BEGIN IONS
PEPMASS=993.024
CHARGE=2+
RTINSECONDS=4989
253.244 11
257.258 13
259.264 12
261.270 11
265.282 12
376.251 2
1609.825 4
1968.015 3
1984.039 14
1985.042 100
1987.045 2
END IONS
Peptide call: [TMTpro]-APENTMQAMQQK[TMTpro]
Estimated confidence: 60%
Lower-ranked matches: something else (confidence 40%)
Precursor neutral mass: 1984.033 Da
Explained peaks:
  1609.83 y11
  376.25 b1
  1985.04 prec

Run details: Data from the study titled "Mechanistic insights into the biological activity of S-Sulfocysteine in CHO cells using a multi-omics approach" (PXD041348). Origin (species): Cricetulus griseus. The enzyme used for digestion was trypsin. The peptides were measured on timsTOF Pro.